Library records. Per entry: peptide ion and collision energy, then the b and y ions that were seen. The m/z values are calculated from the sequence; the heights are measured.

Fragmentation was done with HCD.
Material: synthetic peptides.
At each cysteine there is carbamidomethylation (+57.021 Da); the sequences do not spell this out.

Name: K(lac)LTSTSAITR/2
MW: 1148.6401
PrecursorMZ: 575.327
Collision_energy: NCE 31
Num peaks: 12
175.119 15 y1
276.167 4 y2
302.171 1 b5++
314.207 21 b2
345.687 1 b6++
389.251 2 y3
415.255 14 b3
460.288 6 y4
648.367 12 y6
735.400 27 y7
836.447 100 y8
949.531 16 y9

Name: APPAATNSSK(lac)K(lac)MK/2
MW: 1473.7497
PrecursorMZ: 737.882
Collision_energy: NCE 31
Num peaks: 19
147.113 10 y1
169.097 73 b2
266.150 14 b3
278.153 4 y2
337.187 12 b4
408.224 14 b5
478.269 3 y3
509.272 5 b6
653.837 24 y11++
702.364 90 y12++
710.347 4 b8
765.417 2 y5
852.450 10 y6
966.492 6 y7
1067.540 14 y8
1138.577 38 y9
1209.614 2 y10
1306.667 100 y11
1403.720 1 y12

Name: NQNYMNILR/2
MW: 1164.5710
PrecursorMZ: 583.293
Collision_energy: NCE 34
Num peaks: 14
175.119 36 y1
243.109 27 b2
288.203 20 y2
357.152 9 b3
401.287 11 y3
405.221 1 y6++
462.242 2 y7++
515.330 39 y4
520.215 2 b4
646.370 51 y5
809.434 55 y6
923.477 100 y7
991.467 1 b8
1051.535 2 y8

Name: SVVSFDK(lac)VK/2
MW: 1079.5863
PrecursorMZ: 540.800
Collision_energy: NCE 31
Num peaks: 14
147.113 25 y1
187.108 100 b2
246.181 8 y2
281.166 1 y4++
286.176 10 b3
354.700 2 y5++
373.208 5 b4
446.297 9 y3
447.750 1 y7++
520.277 1 b5
561.324 14 y4
708.393 31 y5
795.425 74 y6
894.493 76 y7

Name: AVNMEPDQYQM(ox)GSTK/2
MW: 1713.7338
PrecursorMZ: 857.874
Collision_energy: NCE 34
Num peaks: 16
147.113 10 y1
171.113 26 b2
248.160 3 y2
285.156 85 b3
392.214 13 y4
416.196 13 b4
539.249 13 y5
545.239 5 b5
585.758 14 y10++
667.308 8 y6
830.371 11 y7
958.430 13 y8
1073.457 5 y9
1170.510 100 y10
1299.552 8 y11
1544.636 4 y13

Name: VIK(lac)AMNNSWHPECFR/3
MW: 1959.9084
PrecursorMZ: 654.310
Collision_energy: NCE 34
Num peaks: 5
175.119 100 y1
213.160 41 b2
322.187 16 y2
413.276 44 b3
874.885 75 y13++

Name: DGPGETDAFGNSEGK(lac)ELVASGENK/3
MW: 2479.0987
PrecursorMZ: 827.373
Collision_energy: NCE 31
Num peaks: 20
147.113 8 y1
261.156 21 y2
270.108 6 b3
327.130 6 b4
447.220 20 y4
456.173 23 b5
534.252 42 y5
557.220 6 b6
605.289 100 y6
704.357 21 y7
743.284 3 b8
817.441 26 y8
832.340 17 b16++
946.484 47 y9
947.374 4 b10
1077.495 3 y20++
1146.600 2 y10
1203.622 7 y11
1334.513 3 b14
1663.672 3 b16

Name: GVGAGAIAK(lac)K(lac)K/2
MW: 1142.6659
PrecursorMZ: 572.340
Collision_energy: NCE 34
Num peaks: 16
147.113 25 y1
157.097 39 b2
214.119 72 b3
285.156 9 b4
347.229 50 y2
366.237 7 y5++
413.214 7 b6
430.266 4 y7++
499.287 6 b10++
547.345 40 y3
618.382 100 y4
731.466 67 y5
802.503 29 y6
859.525 90 y7
930.562 18 y8
987.583 69 y9

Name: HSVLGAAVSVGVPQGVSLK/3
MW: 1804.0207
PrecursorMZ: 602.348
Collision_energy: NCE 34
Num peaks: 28
147.113 17 y1
225.098 5 b2
260.197 8 y2
283.158 3 b6++
318.677 9 b7++
324.167 4 b3
347.229 10 y3
364.719 18 y7++
368.211 4 b8++
411.727 8 b9++
437.251 4 b4
446.297 2 y4
489.772 2 b11++
494.272 10 b5
503.319 14 y5
565.309 34 b6
631.377 5 y6
636.346 56 b7
728.430 100 y7
735.415 18 b8
822.447 15 b9
827.499 9 y8
884.520 33 y9
921.515 2 b10
978.537 19 b11
983.588 6 y10
1070.620 10 y11
1077.605 2 b12

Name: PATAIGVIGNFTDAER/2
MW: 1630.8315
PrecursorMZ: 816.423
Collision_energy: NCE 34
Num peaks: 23
169.097 19 b2
175.119 14 y1
270.145 27 b3
304.162 2 y2
341.182 48 b4
375.199 22 y3
454.266 8 b5
490.226 3 y4
511.287 9 b6
591.273 4 y5
610.356 6 b7
723.440 1 b8
738.342 5 y6
852.385 6 y7
909.406 46 y8
1022.490 51 y9
1041.573 1 b11
1121.559 18 y10
1178.580 100 y11
1291.664 30 y12
1362.701 13 y13
1463.749 11 y14
1534.786 4 y15